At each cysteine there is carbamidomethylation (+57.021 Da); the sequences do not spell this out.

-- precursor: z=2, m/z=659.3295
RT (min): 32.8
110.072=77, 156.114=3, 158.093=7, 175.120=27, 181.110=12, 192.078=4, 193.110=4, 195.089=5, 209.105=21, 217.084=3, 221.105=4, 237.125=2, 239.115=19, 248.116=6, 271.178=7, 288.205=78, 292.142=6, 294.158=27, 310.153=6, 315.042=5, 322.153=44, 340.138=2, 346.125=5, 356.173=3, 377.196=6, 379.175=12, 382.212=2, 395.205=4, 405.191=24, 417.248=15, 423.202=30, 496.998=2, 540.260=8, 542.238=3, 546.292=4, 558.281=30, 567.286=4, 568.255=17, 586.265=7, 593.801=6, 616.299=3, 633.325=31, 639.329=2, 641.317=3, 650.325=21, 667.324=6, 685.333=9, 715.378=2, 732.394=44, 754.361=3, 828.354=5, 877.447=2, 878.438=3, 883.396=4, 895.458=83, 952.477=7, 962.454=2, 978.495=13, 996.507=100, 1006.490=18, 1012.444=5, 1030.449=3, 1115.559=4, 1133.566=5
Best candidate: [+42.0106]-AAHTYVSEELR 0.99
Mods: acetylation on the N-terminus | Chemical formula: C57H88N16O20 | Monoisotopic mass: 1316.6361 Da | Precursor error: +6.3 ppm | Matched intensity: 88% | Protein match: 1-aminocyclopropane-1-carboxylate synthase-like protein 1 (ACCS, Q96QU6) | Protein's organism: Homo sapiens | Order taken from the database: A1-A2
Interpreted peaks: Imm-H (110.072) | y1-NH3 (158.093) | y1 (175.120) | AH-CO internal (181.110) | AH internal (209.105) | SE internal (217.084) | HT-H2O internal (221.105) | HT internal (239.115) | y2-NH3 (271.178) | y2 (288.205) | AHT-H2O internal (292.142) | a3 (294.158) | AHT internal (310.153) | b3 (322.153) | SEE internal (346.125) | a4 (395.205) | b4-H2O (405.191) | y3 (417.248) | b4 (423.202) | y4 (546.292) | y9-H2O²⁺ (558.281) | y9²⁺ (567.286) | b5-H2O (568.255) | b5 (586.265) | y10-H2O²⁺ (593.801) | y5-NH3 (616.299) | y5 (633.325) | p-H2O²⁺ (650.325) | b6-H2O (667.324) | b6 (685.333) | y6 (732.394) | b7-H2O (754.361) | y7-H2O (877.447) | y7-NH3 (878.438) | b8-H2O (883.396) | y7 (895.458) | y8-H2O (978.495) | y8 (996.507) | b9-H2O (1012.444) | b9 (1030.449) | y9-H2O (1115.559) | y9 (1133.566)

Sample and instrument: Taxonomy: Homo sapiens. The proteins underwent trypsin digestion. For these spectra the fragmentation method was HCD.